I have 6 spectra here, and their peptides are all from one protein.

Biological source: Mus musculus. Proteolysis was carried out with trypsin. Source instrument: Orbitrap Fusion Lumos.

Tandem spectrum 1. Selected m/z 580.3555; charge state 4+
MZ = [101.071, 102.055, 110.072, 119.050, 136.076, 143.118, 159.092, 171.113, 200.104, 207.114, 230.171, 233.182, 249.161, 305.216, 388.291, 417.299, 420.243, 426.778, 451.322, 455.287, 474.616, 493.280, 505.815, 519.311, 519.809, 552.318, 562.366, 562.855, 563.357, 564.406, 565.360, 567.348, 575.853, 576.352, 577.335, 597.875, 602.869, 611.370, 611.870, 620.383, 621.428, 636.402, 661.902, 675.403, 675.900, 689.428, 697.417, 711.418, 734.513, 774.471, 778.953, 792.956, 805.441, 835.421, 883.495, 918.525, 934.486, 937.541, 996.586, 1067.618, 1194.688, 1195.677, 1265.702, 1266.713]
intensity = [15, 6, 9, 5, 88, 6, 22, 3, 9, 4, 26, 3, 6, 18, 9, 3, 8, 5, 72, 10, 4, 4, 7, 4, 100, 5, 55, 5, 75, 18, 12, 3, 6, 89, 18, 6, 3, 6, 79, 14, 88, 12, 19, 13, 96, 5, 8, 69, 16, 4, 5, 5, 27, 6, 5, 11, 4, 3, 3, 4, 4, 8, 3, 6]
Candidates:
* [+304.2071]-DK[+304.2071]GEIAQAYIGLK[+304.2071] 99%
Peak annotations: 519.809 = b4++ | 675.900 = b7++ | 576.352 = b5++ | 621.428 = y3 | 136.076 = immonium Y | 611.870 = b6++ | 451.322 = y1 | 711.418 = b8++ | 305.216 = intact tag | 564.406 = y2 | 734.513 = y4 | 101.071 = immonium Q | 455.287 = b3++ | 200.104 = internal-AQ | 420.243 = b1 | 143.118 = internal-IG-CO | 575.853 = prec-H2O++++ | 102.055 = immonium E | 426.778 = b2++ | 792.956 = b9++ | 171.113 = internal-IG | 567.348 = b5-H2O++ | 602.869 = b6-H2O++

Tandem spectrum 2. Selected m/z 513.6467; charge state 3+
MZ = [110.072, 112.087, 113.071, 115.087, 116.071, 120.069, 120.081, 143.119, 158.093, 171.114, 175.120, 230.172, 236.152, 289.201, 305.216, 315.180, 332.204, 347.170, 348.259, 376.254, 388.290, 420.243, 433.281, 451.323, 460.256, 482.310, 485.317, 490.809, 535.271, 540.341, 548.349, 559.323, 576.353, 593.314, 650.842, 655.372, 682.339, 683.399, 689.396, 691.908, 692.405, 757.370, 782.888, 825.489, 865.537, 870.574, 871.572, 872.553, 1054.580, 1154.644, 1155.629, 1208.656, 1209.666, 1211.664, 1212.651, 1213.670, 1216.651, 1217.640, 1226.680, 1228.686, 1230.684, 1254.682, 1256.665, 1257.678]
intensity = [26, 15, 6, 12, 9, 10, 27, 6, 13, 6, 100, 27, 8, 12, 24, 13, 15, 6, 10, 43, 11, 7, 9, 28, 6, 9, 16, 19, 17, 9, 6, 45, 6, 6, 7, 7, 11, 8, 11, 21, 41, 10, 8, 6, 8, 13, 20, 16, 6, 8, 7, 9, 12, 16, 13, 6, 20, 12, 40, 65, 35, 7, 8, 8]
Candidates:
* [+304.2071]-QK[+304.2071]DVLGDR 99%
Peak annotations: 175.120 = y1 | 559.323 = y5 | 305.216 = intact tag | 490.809 = b3++ | 112.087 = immonium R-NH3 | 158.093 = y1-NH3 | 433.281 = b1 | 540.341 = b4++ | 460.256 = y4 | 347.170 = y3

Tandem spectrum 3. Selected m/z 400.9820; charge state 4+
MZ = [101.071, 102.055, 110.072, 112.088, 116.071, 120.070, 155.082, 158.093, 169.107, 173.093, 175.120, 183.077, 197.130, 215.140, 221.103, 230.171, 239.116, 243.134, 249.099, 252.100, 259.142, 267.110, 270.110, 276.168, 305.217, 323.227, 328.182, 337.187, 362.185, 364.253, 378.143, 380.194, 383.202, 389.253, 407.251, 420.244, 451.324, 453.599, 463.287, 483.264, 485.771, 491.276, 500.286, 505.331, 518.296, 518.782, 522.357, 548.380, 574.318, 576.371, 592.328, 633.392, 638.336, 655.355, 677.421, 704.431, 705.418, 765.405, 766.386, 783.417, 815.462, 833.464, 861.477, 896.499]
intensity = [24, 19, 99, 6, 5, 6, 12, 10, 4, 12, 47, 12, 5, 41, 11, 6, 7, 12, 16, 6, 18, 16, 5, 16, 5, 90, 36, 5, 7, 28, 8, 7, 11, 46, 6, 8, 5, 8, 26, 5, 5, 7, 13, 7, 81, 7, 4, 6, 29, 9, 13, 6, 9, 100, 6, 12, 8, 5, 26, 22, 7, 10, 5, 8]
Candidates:
* [+304.2071]-IEASLQHEITR 99%
Peak annotations: 655.355 = y5 | 110.072 = immonium H | 518.296 = y4 | 175.120 = y1 | 389.253 = y3 | 215.140 = internal-IT | 328.182 = y5++ | 766.386 = y6-NH3 | 101.071 = immonium Q | 783.417 = y6 | 102.055 = immonium E | 259.142 = y2-NH3 | 267.110 = internal-HE | 249.099 = internal-HE-H2O | 276.168 = y2 | 500.286 = y4-H2O | 243.134 = internal-EI | 383.202 = y6-H2O++ | 158.093 = y1-NH3 | 705.418 = b4 | 896.499 = y7 | 380.194 = internal-HEI | 239.116 = internal-HE-CO | 518.782 = y9-H2O++ | 362.185 = internal-HEI-H2O | 677.421 = a4 | 112.088 = immonium R-NH3 | 197.130 = internal-IT-H2O | 305.217 = intact tag | 765.405 = y6-H2O | 483.264 = y8-H2O++

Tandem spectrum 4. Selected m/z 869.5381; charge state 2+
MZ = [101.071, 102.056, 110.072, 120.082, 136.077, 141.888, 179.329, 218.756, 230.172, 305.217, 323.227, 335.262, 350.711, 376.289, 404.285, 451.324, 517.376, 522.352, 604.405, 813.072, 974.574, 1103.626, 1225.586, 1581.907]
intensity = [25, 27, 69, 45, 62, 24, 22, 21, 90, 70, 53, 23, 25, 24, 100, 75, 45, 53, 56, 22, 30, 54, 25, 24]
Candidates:
* [+304.2071]-VLSLQEEIAK[+304.2071] 99%
Peak annotations: 404.285 = b1 | 451.324 = y1 | 305.217 = intact tag | 604.405 = b3 | 1103.626 = b7 | 522.352 = y2 | 517.376 = b2 | 974.574 = b6 | 102.056 = immonium E | 101.071 = immonium Q | 376.289 = a1

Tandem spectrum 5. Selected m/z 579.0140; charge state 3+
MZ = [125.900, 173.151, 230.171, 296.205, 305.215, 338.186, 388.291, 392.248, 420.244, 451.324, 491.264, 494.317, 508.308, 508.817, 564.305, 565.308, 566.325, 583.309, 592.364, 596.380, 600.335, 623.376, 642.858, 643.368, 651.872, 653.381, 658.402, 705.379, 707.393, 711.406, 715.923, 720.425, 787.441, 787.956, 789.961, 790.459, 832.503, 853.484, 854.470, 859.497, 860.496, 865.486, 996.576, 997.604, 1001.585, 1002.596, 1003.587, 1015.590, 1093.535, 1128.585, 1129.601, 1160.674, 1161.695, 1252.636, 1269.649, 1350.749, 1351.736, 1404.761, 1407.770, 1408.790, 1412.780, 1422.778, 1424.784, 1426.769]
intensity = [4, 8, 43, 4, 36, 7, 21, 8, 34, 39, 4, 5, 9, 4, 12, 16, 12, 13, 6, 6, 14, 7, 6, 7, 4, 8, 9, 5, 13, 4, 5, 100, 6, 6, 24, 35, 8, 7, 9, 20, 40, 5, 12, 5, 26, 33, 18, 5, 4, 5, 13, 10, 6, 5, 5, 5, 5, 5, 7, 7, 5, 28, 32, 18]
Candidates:
* [+304.2071]-DYK[+304.2071]PGDK[+304.2071] 98%
Peak annotations: 720.425 = y4 | 451.324 = y1 | 305.215 = intact tag | 420.244 = b1 | 583.309 = b2 | 508.308 = b3++ | 658.402 = y6++ | 392.248 = a1 | 623.376 = y3 | 642.858 = b6++ | 997.604 = b3-H2O

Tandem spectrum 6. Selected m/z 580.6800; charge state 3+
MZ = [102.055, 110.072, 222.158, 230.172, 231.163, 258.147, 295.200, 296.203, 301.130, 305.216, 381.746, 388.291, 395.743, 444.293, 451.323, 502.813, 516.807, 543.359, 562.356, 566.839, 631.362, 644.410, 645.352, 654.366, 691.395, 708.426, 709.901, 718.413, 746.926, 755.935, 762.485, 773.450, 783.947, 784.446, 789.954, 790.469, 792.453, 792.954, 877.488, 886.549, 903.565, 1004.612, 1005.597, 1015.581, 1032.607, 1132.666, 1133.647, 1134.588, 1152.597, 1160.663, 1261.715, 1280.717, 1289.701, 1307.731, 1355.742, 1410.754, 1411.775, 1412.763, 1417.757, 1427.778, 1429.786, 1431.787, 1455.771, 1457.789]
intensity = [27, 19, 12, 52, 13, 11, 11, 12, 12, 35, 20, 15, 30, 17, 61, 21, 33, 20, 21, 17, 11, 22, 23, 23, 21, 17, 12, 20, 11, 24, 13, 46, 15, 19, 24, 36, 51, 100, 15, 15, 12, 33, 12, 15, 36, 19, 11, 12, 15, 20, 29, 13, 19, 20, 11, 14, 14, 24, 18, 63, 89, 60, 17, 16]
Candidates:
* [+304.2071]-RVTELEQEK[+304.2071] 99%
Peak annotations: 451.323 = y1 | 773.450 = b4-NH3 | 1032.607 = b6 | 305.216 = intact tag | 516.807 = b6++ | 1004.612 = a6 | 395.743 = b4++ | 1261.715 = y8-H2O | 102.055 = immonium E | 645.352 = b8++ | 644.410 = b3-NH3 | 691.395 = y3-NH3 | 562.356 = y2-H2O | 1160.663 = b7 | 543.359 = b2-NH3 | 1289.701 = b8 | 1132.666 = a7 | 708.426 = y3 | 1015.581 = b6-NH3 | 231.163 = b1++ | 903.565 = b5

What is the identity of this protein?
Unconventional myosin-Va (Myo5a, Q99104).